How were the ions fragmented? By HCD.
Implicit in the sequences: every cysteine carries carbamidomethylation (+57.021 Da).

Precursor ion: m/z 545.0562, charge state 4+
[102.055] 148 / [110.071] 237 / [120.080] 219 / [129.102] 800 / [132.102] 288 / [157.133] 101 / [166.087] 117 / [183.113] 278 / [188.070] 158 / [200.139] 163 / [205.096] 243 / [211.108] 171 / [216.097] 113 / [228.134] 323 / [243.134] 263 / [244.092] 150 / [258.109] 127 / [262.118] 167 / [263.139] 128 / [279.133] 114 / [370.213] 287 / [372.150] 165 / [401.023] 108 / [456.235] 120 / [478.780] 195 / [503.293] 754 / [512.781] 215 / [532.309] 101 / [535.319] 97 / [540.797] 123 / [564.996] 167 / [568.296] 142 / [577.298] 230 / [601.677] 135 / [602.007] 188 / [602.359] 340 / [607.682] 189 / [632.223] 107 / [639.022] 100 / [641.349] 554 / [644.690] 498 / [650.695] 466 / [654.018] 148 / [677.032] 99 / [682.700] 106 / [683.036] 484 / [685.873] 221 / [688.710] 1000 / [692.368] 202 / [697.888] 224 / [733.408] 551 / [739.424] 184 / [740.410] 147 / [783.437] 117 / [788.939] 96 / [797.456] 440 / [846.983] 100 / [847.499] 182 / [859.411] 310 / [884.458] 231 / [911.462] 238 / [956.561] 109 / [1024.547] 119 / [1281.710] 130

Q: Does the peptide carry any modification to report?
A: No modification to report.

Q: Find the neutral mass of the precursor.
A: (m/z − 1.00728) × 4 = 2176.196 Da.

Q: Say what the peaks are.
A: y18+++ = 688.710; y4 = 503.293; y11++ = 641.349; y13++ = 733.408; y17+++ = 650.695; y14++ = 797.456; y5 = 602.359; b2 = 228.134; y6++ = 370.213; int EL = 243.134; y8 = 911.462; Imm-H = 110.071; y10++ = 577.298; y12++ = 697.888; y9++ = 512.781; y16+++ = 607.682; y6 = 739.424; b2-NH3 = 211.108; y15+++ = 564.996; int NEQ = 372.150; a2 = 200.139; int NE = 244.092; Imm-E = 102.055; y10-H2O++ = 568.296; int EQ = 258.109; prec-NH3++++ = 540.797; y8++ = 456.235; y9 = 1024.547; b7 = 783.437; int TN = 216.097; y15++ = 846.983; y14-NH3++ = 788.939

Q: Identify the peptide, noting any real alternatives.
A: LNEQVKAIKELGDHVTNLR
Posterior probability: 99%

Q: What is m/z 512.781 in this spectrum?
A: m/z 512.781 is y9++: the last 9 residues (LGDHVTNLR), charge 2+.

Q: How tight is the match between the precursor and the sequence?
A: The calculated value is m/z 545.0564, and the resulting error is -0.3 ppm.

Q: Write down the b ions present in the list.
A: b2 and b7.

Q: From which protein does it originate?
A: Ferritin heavy chain (FTH1, P02794), residues 139 to 157.